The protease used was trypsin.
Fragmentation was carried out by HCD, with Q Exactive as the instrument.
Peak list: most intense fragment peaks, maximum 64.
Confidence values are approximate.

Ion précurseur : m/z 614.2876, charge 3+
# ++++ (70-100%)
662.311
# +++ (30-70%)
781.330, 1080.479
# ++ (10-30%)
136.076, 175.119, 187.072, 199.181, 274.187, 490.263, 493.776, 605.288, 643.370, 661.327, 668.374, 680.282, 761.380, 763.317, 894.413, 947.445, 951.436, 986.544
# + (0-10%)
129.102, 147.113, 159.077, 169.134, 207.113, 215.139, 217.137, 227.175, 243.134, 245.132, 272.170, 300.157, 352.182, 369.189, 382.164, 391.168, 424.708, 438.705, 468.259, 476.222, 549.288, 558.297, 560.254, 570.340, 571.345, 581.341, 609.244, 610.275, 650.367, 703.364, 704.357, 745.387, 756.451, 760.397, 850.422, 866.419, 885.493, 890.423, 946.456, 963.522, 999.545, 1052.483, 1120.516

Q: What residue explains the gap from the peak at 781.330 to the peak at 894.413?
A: The two peaks differ by 113.083; this matches leucine or isoleucine (L/I), residue mass 113.084.

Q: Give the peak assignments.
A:
* 175.119 = y1 +R
* 274.187 = y2 +V
* 490.263 = y4 +SE
* 605.288 = y5 +N[Deamidated]
* 662.311 = y6 +G
* 761.380 = y7 +V
* 890.423 = y8 +E
* 947.445 = y9 +G
* 609.244 = b4
* 680.282 = b5 +A
* 781.330 = b6 +T
* 391.168 = b6(2+)
* 894.413 = b7 +L
* 951.436 = b8 +G
* 476.222 = b8(2+)
* 1080.479 = b9 +E
* 763.317 = b6-18
* 382.164 = b6-18(2+)
* 438.705 = b7-18(2+)
* 610.275 = b11-17(2+)
* 866.419 = a7
* 1052.483 = a9
* 159.077 = internal GE-28
* 187.072 = internal GE
* 215.139 = internal TL
* 300.157 = internal LGE
* 136.076 = immonium Y

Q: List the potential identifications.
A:
#1 REC[Carbamidomethyl]YATLGEVGN[Deamidated]SEVR (confidence 0.99)

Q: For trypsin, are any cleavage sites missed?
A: 1; cleavage was missed after R1.

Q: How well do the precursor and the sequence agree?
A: The theoretical m/z is 614.2880, which gives an error of -0.6 ppm.

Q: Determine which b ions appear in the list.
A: b4, b5, b6, b7, b8 and b9.